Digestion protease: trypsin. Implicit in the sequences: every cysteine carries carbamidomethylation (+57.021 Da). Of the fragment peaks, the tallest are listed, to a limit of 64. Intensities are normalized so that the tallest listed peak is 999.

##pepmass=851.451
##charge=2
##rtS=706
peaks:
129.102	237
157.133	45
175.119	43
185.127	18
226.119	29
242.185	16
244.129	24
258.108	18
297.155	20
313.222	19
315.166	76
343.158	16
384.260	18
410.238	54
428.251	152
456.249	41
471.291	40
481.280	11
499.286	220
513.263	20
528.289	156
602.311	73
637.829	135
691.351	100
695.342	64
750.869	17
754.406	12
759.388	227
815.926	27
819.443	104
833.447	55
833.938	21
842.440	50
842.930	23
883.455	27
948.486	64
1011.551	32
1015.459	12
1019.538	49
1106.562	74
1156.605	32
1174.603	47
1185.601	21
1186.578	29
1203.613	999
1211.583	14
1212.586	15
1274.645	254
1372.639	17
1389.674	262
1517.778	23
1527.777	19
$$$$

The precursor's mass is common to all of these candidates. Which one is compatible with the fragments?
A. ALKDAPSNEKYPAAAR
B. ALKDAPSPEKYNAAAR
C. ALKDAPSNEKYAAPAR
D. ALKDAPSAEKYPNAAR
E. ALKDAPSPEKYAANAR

Option D.

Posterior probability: 99%
Peak labels: 1203.61 y11 | 1389.67 y13 | 1274.65 y12 | 759.39 y14^2 | 499.29 b5 | 528.29 y5 | 428.25 b4 | 637.83 y12^2 | 819.44 y7 | 691.35 y6 | 315.17 int. KDA | 1106.56 y10 | 602.31 y11^2 | 695.34 y13^2 | 948.49 y8 | 410.24 b4-18 | 842.44 parent-18^2 | 1019.54 y9 | 1174.60 b11 | 157.13 a2 | 175.12 y1 | 471.29 a5 | 1011.55 b10 | 1156.61 b11-18 | 1186.58 y11-17 | 883.46 b9 | 815.93 y15^2 | 244.13 int. KD | 842.93 parent-17^2 | 1517.78 y14 | 1185.60 y11-18 | 513.26 int. PSAEK | 313.22 b3 | 1527.78 b15 | 185.13 b2 | 1372.64 y13-17 | 750.87 y14-17^2 | 242.19 int. LK | 754.41 b8 | 481.28 b5-18